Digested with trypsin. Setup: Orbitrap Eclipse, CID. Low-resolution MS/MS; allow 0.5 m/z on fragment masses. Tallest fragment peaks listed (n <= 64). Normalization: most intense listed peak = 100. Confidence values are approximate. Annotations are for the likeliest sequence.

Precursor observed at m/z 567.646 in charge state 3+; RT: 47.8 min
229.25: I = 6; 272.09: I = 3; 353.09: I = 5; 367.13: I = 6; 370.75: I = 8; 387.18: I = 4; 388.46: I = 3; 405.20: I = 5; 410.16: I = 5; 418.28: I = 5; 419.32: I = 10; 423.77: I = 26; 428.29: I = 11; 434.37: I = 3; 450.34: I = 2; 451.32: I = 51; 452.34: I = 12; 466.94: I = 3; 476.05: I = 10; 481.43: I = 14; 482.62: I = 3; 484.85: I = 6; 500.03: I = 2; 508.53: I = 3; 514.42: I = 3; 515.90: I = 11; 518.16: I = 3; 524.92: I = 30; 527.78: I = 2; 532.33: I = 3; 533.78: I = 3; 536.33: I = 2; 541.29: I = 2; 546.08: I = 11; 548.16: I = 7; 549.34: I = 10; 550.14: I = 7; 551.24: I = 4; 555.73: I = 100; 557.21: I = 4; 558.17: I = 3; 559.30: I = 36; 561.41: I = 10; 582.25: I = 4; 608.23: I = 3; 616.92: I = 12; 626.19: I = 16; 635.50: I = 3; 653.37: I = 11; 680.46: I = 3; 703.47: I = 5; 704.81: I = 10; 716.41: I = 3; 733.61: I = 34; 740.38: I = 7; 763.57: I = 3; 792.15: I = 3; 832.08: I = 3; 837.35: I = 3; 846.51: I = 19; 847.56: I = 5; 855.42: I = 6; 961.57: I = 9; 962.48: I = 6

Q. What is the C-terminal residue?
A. K, lysine.

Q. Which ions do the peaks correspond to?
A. y5-H2O^2+ at 419.32 | b5^2+ at 423.77 | y5^2+ at 428.29 | y1 at 451.32 | y1 iso1 at 452.34 | b6^2+ at 481.43 | y6^2+ at 484.85 | b7-H2O^2+ at 515.90 | b7^2+ at 524.92 | y7^2+ at 541.29 | y2-NH3 at 549.34 | b8-H2O^2+ at 559.30 | b9-H2O^2+ at 616.92 | y3 at 653.37 | b4 at 733.61 | y4 at 740.38 | b5 at 846.51 | b5 iso1 at 847.56 | y5 at 855.42 | b6 at 961.57 | b6 iso1 at 962.48

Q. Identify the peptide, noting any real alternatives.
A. (tmtpro)-EEGIIDSSDK(tmtpro) (99%)

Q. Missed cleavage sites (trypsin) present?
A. No, none.

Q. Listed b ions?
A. b4, b5, b6 and b7.

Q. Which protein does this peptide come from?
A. Eukaryotic translation initiation factor 5 (Eif5, P59325), residues 250 to 259.

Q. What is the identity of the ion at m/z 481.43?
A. At m/z 481.43 the ion is b6^2+, which denotes the first 6 residues (EEGIID), charge 2+.